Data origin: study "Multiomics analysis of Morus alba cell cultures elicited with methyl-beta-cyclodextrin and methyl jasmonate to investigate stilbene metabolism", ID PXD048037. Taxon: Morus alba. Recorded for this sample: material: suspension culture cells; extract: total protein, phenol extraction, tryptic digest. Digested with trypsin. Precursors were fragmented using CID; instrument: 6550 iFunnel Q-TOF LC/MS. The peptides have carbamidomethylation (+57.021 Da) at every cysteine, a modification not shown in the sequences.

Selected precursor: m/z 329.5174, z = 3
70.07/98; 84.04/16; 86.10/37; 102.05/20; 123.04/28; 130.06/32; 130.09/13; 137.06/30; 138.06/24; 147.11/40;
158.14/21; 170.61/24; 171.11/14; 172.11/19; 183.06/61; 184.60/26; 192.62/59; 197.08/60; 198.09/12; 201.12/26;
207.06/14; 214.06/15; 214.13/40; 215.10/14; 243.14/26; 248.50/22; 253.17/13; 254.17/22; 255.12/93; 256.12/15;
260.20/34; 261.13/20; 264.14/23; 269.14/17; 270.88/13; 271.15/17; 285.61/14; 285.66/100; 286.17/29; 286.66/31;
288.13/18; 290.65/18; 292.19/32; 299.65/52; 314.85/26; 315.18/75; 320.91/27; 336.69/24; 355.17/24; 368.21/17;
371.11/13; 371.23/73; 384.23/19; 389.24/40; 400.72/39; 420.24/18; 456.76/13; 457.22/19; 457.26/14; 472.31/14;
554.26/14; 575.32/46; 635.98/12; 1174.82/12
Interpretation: GRTPWEIK (99%)
Chemical formula: C45H71N13O12
Monoisotopic mass: 985.5345 Da
Precursor mass error: -4.2 ppm
Explained intensity: 33%
Cleavages seen: 6 of 7
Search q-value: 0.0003
Observed mass: 985.530 Da
Explained peaks:
| m/z | ion |
|---|---|
| 70.07 | immonium P |
| 84.04 | immonium E-H2O |
| 86.10 | immonium L/I |
| 130.09 | y1-NH3 |
| 147.11 | y1 |
| 214.13 | b2 |
| 260.20 | y2 |
| 290.65 | b5-H2O 2+ |
| 299.65 | b5 2+ |
| 315.18 | b3 |
| 336.69 | y5 2+ |
| 355.17 | b6-H2O 2+ |
| 371.23 | y3-H2O |
| 389.24 | y3 |
| 575.32 | y4 |